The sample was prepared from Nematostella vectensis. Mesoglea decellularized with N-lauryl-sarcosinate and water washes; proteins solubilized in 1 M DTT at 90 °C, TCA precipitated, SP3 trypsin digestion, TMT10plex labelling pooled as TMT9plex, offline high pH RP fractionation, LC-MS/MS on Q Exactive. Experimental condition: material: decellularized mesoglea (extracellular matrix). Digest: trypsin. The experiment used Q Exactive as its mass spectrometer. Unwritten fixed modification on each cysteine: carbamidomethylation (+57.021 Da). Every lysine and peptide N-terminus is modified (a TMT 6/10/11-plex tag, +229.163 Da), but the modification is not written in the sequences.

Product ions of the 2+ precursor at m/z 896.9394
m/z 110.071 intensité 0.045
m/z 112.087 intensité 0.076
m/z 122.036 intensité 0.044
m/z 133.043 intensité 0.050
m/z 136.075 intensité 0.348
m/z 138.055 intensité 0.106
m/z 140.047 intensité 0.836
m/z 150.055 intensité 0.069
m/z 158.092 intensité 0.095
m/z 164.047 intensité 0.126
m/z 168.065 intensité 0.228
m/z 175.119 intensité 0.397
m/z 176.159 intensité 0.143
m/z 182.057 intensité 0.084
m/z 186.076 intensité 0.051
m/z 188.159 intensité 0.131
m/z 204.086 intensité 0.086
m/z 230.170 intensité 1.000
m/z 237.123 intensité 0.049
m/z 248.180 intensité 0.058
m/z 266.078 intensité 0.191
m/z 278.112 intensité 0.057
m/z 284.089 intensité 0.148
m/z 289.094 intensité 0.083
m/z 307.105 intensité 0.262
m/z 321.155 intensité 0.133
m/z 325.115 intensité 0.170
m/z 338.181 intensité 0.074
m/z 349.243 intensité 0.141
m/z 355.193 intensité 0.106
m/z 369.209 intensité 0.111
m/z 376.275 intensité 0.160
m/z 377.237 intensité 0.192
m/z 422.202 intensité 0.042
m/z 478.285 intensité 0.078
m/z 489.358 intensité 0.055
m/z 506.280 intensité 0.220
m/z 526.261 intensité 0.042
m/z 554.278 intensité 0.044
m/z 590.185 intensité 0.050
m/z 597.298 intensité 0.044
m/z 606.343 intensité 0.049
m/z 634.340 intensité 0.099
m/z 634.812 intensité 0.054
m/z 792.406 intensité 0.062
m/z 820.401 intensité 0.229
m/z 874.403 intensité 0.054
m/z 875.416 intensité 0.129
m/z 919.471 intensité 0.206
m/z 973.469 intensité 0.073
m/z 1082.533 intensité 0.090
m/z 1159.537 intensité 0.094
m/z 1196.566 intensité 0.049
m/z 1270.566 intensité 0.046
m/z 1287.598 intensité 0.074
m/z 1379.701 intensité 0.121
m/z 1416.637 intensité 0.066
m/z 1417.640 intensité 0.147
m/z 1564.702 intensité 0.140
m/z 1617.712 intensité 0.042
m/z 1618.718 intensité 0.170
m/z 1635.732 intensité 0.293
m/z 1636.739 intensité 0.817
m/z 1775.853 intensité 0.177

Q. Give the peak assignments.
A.
175.119 → y1
338.181 → y2
526.261 → y4
597.298 → y5
874.403 → y7
973.469 → y8
1159.537 → y10
1287.598 → y11
1416.637 → y12
377.237 → b1
506.280 → b2
634.340 → b3
820.401 → b5
919.471 → b6
1082.533 → b7
1196.566 → b8
158.092 → y1-NH3
321.155 → y2-NH3
422.202 → y3-NH3
1270.566 → y11-NH3
349.243 → a1
478.285 → a2
606.343 → a3
792.406 → a5
112.087 → imm(R-NH3)
136.075 → imm(Y)
230.170 → whole tag

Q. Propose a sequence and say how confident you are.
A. FEQGEVYNASTYR
Chance of being right: 0.99

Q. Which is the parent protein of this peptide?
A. Uncharacterized protein (NEMVEDRAFT_v1g197490, A7RI76), residues 193 to 205.